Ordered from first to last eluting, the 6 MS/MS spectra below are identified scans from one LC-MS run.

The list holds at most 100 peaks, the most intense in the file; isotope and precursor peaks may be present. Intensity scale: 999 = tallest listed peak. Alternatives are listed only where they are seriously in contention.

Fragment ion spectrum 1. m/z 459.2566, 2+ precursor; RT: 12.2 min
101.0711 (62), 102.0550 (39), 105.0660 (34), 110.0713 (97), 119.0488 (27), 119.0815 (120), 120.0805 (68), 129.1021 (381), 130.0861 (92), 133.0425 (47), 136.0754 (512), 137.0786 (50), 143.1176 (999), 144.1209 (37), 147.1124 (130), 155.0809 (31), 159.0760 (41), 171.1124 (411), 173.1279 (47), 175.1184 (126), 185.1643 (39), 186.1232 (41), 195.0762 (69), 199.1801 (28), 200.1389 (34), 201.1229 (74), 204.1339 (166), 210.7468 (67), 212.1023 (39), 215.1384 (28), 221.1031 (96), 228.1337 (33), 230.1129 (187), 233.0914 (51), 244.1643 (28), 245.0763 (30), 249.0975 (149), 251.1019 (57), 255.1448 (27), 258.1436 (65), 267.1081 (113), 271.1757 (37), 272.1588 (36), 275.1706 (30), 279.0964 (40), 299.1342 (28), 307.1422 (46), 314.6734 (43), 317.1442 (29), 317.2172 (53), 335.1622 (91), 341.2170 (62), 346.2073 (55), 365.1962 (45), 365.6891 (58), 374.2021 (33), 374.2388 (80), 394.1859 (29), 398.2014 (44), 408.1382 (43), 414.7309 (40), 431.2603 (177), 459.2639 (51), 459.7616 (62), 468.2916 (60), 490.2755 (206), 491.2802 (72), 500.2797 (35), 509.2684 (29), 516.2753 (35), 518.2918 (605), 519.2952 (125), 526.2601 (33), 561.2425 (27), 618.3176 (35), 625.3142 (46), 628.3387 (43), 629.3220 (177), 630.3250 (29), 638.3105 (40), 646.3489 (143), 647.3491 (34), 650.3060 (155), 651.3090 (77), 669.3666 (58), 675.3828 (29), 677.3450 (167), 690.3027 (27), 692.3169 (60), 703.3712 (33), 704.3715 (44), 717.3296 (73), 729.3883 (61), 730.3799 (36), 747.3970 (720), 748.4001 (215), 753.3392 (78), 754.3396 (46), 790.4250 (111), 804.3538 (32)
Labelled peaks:
101.07  imm Q
129.10  y1-H2O+
130.09  y1-NH3+
143.12  a2+
144.12  a2+ isotope
147.11  y1+
171.11  b2+
173.13  internal VT-CO
186.12  y2-H2O+
201.12  internal VT
204.13  y2+
212.10  internal TQ-H2O
228.13  internal GGL
230.11  internal TQ
244.16  a3+
272.16  b3+
299.13  internal TQS-H2O
314.67  y7-H2O++
317.14  internal TQS
317.22  y3+
365.20  y8-H2O++
365.69  y8-NH3++
374.20  y8++
374.24  y4+
414.73  y9-H2O++
431.26  y5+
500.28  y6-H2O+
518.29  y6+
519.30  y6+ isotope
526.26  b6-H2O+
628.34  y7-H2O+
629.32  y7-NH3+
630.33  y7-NH3+ isotope
646.35  y7+
647.35  y7+ isotope
729.39  y8-H2O+
747.40  y8+
748.40  y8+ isotope
Best match: AVTQSGGLGK, 99%
Calculated monoisotopic mass: 916.4978 Da
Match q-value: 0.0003
Precursor neutral mass: 916.499 Da

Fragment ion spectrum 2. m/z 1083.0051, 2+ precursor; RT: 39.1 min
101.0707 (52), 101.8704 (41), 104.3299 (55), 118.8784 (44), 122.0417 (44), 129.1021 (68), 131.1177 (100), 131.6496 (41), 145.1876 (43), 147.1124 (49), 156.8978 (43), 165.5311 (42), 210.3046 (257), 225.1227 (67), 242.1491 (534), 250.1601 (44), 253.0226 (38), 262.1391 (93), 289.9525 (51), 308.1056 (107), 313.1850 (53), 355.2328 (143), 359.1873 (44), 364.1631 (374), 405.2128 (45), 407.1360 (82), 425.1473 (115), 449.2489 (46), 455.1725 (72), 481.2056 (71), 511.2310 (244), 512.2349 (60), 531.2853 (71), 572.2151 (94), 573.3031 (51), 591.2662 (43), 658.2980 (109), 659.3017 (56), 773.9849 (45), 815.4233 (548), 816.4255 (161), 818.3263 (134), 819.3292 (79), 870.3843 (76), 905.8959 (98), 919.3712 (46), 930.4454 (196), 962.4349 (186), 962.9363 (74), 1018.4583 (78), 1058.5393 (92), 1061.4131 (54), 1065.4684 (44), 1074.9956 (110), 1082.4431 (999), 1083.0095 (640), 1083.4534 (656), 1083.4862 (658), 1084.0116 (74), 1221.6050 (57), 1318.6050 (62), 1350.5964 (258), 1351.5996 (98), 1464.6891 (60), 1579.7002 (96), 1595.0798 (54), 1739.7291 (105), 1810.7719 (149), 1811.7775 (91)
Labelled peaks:
101.07  imm Q
129.10  y1-H2O+
147.11  y1+
225.12  b2-NH3+
242.15  b2+
262.14  y2+
313.19  internal QIA
355.23  b3+
815.42  y7+
816.43  y7+ isotope
870.38  y14++
905.90  y15++
930.45  y8+
962.43  y16++
962.94  y16++ isotope
1058.54  y9+
1083.01  precursor++
1221.61  y10+
1350.60  b11+
1351.60  b11+ isotope
1464.69  y12+
1579.70  y13+
1739.73  y14+
1810.77  y15+
1811.78  y15+ isotope
Best match: LQIAC[Carbamidomethyl]DENYKDPTNLQDK, 90%
Calculated monoisotopic mass: 2164.0106 Da
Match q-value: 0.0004
Precursor neutral mass: 2163.996 Da

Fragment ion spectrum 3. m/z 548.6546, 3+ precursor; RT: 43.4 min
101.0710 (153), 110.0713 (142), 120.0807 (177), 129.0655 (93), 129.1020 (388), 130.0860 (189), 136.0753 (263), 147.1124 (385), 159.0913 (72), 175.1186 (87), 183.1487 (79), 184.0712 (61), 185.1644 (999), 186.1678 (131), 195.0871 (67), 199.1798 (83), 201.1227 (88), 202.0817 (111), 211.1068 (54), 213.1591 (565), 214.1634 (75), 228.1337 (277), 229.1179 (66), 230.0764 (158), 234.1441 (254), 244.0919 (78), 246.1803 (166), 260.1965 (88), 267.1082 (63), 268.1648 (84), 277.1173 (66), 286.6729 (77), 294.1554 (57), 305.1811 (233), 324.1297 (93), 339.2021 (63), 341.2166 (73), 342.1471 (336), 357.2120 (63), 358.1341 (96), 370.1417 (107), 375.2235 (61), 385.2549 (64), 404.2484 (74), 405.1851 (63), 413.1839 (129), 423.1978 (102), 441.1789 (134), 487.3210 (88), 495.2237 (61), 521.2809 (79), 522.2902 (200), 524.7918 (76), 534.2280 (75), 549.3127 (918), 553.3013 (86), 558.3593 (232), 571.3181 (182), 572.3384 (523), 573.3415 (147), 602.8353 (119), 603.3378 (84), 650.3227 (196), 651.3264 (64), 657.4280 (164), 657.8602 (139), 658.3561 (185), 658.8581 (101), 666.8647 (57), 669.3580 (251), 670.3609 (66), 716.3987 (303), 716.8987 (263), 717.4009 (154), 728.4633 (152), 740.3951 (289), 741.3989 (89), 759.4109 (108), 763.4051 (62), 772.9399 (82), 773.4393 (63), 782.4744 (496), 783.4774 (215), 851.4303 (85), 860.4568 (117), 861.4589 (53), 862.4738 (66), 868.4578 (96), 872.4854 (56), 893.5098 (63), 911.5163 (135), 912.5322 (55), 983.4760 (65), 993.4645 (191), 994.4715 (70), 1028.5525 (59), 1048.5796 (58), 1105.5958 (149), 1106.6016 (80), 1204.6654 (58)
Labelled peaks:
101.07  imm Q
110.07  imm H
129.10  y1-H2O+
130.09  y1-NH3+
147.11  y1+
185.16  a2+
186.17  a2+ isotope
195.09  internal GH
213.16  b2+
214.16  b2+ isotope
228.13  internal VQ
234.14  y2+
267.11  internal HE
268.16  internal PAV
286.67  y6++
294.16  internal VGH
305.18  y3+
324.13  internal GHE
339.20  internal PAVA
341.22  internal LVQ
404.25  y4+
423.20  internal VGHE
524.79  y10++
553.30  y11++
572.34  y6+
573.34  y6+ isotope
602.84  y12++
603.34  y12++ isotope
657.86  y13-H2O++
658.36  y13-NH3++
658.86  y13-NH3++ isotope
666.86  y13++
716.40  y14++
716.90  y14++ isotope
717.40  y14++ 2nd isotope
772.94  y15++
773.44  y15++ isotope
782.47  y8+
783.48  y8+ isotope
862.47  b8+
893.51  y9-H2O+
911.52  y9+
1048.58  y10+
1105.60  y11+
1106.60  y11+ isotope
1204.67  y12+
Best match: VLVQVGHEPLPAVASK, 99%
Calculated monoisotopic mass: 1642.9406 Da
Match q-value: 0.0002
Precursor neutral mass: 1642.942 Da

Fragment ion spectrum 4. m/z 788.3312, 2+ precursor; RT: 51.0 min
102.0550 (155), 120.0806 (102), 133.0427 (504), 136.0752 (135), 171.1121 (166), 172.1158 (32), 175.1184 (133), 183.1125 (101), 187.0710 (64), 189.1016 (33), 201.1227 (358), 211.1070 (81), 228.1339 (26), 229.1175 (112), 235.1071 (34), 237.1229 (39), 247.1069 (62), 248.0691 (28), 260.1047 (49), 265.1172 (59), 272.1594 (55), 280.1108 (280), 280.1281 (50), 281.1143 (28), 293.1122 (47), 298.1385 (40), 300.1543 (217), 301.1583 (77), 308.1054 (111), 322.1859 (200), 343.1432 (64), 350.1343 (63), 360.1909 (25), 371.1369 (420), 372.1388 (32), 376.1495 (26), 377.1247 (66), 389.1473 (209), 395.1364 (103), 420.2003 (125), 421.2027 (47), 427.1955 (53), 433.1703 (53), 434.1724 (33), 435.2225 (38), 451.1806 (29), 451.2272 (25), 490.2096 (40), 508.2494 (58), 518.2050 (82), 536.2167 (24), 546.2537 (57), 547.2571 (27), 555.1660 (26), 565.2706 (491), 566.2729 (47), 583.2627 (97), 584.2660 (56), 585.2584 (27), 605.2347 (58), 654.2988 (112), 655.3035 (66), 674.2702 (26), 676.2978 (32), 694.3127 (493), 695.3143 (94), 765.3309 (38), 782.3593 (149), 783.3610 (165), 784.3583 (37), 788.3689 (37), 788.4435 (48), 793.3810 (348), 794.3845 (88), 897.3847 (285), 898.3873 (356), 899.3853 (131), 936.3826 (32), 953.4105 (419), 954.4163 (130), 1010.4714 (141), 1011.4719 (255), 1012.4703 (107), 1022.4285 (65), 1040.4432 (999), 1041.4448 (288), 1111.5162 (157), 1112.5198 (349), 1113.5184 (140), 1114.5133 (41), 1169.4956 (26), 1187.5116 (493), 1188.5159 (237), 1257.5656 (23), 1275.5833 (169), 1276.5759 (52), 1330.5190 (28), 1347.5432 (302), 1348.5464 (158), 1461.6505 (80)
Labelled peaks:
102.06  a1+
120.08  imm F
133.04  imm C(cam)
175.12  y1+
187.07  internal EG
201.12  a2+
211.11  b2-H2O+
229.12  b2+
235.11  internal FS
248.07  internal SC[Carbamidomethyl]
260.10  internal VC[Carbamidomethyl]
280.11  internal C[Carbamidomethyl]F-CO
281.11  internal C[Carbamidomethyl]F-CO isotope
308.11  internal C[Carbamidomethyl]F
322.19  y2+
371.14  b3-H2O+
372.14  b3-H2O+ isotope
377.12  internal C[Carbamidomethyl]FS-H2O
389.15  b3+
395.14  internal C[Carbamidomethyl]FS
451.23  y3+
508.25  y4+
518.21  b4-H2O+
536.22  b4+
555.17  internal C[Carbamidomethyl]FSC[Carbamidomethyl]
565.27  y5+
566.27  y5+ isotope
585.26  y10-H2O++
605.23  b5-H2O+
674.27  y11++
676.30  y6-H2O+
694.31  y6+
695.31  y6+ isotope
793.38  y7+
794.38  y7+ isotope
936.38  y8-NH3+
953.41  y8+
954.42  y8+ isotope
1022.43  y9-H2O+
1040.44  y9+
1041.44  y9+ isotope
1169.50  y10-H2O+
1187.51  y10+
1188.52  y10+ isotope
1330.52  y11-NH3+
1347.54  y11+
1348.55  y11+ isotope
Best match: EVC[Carbamidomethyl]FSC[Carbamidomethyl]VEGGEFR, 99%
Calculated monoisotopic mass: 1574.6494 Da
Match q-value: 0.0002
Precursor neutral mass: 1574.648 Da
Probably mixed in: LGEYTIDQAYGGMR, 2+, precursor 787.37. Ions: b2+ 171.11, b3+ 300.15, y4+ 420.20, y5+ 583.26, y6+ 654.30, y7+ 782.36, y8+ 897.38, y9+ 1010.47, y10+ 1111.52

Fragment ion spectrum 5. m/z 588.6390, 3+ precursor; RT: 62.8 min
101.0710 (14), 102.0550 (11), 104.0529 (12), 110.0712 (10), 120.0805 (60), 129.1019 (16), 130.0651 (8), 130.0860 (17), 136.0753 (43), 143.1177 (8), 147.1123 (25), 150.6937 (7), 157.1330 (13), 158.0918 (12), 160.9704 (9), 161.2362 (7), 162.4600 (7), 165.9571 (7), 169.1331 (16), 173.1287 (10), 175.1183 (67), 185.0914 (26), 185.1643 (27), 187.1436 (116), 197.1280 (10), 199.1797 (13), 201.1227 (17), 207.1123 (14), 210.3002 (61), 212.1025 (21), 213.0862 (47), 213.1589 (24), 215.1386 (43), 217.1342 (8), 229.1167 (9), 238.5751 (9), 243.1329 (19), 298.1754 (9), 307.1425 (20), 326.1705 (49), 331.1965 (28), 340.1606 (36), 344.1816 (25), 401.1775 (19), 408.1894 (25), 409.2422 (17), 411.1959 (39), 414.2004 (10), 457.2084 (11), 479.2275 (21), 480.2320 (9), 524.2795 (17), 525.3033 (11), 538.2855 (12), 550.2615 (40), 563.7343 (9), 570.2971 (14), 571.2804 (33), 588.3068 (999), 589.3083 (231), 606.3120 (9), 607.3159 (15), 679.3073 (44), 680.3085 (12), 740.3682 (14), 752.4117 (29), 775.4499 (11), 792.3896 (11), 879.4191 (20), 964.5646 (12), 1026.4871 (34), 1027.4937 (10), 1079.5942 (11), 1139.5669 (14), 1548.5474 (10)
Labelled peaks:
101.07  imm Q
102.06  imm E
120.08  imm F
129.10  y1-H2O+
130.09  y1-NH3+
147.11  y1+
187.14  a2+
197.13  b2-H2O+
215.14  b2+
307.14  y2+
340.16  y6++
408.19  y3+
411.20  internal PNQA
479.23  y4+
480.23  y4+ isotope
524.28  internal PNQAI
550.26  y5+
570.30  y10++
607.32  b6-H2O+
679.31  y6+
680.31  y6+ isotope
792.39  y7+
879.42  y8+
1026.49  y9+
1027.49  y9+ isotope
1139.57  y10+
Best match: TIPNQAIFSIEAATC[Carbamidomethyl]K, 99%
Calculated monoisotopic mass: 1762.8924 Da
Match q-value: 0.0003
Precursor neutral mass: 1762.895 Da

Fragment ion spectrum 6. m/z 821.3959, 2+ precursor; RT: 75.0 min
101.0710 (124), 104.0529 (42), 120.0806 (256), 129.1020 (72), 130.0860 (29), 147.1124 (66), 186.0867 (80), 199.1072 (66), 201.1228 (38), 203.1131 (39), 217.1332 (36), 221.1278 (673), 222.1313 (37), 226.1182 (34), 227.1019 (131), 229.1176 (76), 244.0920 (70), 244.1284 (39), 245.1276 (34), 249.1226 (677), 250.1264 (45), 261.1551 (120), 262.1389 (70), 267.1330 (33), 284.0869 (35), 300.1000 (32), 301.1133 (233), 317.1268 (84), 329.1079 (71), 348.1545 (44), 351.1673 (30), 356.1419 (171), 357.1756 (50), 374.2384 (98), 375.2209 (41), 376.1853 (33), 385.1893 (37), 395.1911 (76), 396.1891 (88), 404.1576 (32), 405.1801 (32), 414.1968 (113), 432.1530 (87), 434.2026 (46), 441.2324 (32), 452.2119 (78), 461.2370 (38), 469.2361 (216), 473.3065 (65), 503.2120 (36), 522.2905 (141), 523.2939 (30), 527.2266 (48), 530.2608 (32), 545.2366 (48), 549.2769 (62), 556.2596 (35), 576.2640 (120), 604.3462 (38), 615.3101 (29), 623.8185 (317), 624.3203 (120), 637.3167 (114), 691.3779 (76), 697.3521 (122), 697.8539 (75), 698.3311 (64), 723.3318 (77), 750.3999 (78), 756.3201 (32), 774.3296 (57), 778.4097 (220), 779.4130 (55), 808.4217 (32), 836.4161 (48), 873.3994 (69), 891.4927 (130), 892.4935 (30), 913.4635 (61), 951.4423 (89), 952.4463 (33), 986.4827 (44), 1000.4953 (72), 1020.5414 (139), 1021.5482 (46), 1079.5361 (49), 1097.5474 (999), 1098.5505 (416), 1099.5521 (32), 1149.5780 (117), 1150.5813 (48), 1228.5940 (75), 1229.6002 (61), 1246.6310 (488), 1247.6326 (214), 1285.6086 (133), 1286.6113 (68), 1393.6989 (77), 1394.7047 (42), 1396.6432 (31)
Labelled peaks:
101.07  imm Q
104.05  imm M
120.08  imm F
129.10  y1-H2O+
130.09  y1-NH3+
147.11  y1+
201.12  a2+
229.12  b2+
244.13  y2-H2O+
262.14  y2+
301.11  internal DQG
317.13  internal QGM
348.15  internal PSY
357.18  b3+
375.22  y3+
376.19  internal LDF
396.19  b4-H2O+
414.20  b4+
432.15  internal DQGM
461.24  internal PSYL
522.29  y4+
523.29  y4+ isotope
527.23  b5-H2O+
545.24  b5+
549.28  y9++
576.26  internal PSYLD
637.32  y5+
698.33  y12-H2O++
723.33  internal PSYLDF
750.40  y6+
913.46  y7+
1000.50  y8+
1079.54  y9-H2O+
1097.55  y9+
1098.55  y9+ isotope
1099.55  y9+ 2nd isotope
1228.59  y10+
1229.60  y10+ isotope
1285.61  y11+
1286.61  y11+ isotope
1396.64  y12-NH3+
Best match: IDQGMPSYLDFLDK, 99%
Calculated monoisotopic mass: 1640.7756 Da
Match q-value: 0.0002
Precursor neutral mass: 1640.777 Da

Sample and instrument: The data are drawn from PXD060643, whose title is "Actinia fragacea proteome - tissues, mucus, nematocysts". Sample from Actinia fragacea. Protease for the digest: trypsin. Instrument for these spectra: Q Exactive HF.